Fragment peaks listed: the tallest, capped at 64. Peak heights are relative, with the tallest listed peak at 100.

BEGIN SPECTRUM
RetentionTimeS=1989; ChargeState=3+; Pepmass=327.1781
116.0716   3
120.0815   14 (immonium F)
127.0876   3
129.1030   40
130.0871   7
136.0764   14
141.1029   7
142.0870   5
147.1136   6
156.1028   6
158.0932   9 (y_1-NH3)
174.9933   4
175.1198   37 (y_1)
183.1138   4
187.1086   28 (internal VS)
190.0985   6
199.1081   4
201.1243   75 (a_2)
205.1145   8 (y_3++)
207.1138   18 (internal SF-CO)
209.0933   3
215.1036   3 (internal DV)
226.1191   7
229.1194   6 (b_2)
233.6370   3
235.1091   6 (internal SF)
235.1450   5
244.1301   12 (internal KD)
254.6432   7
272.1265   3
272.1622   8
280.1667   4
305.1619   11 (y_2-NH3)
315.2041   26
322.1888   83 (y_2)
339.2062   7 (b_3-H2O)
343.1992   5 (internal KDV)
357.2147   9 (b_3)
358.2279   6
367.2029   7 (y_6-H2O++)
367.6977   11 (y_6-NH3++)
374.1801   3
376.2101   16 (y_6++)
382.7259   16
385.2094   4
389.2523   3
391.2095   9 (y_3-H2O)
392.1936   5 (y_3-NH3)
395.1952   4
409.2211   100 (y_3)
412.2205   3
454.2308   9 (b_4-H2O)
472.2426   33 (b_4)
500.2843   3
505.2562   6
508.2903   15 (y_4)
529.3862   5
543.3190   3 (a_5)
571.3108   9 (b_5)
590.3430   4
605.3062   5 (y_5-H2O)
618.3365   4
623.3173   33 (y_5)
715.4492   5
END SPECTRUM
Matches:
1) N[+0.9840]LKDVSFR, probability 99%
Modifications: deamidation on N1; Formula: C43H70N12O14; Matched intensity: 71%; Protein match: DNA repair protein XRCC4 (XRCC4, Q13426); Species: Homo sapiens; Observed mass: 978.512 Da

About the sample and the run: The material is from Homo sapiens. Peptides were produced with trypsin as the protease. The experiment used HCD for fragmentation.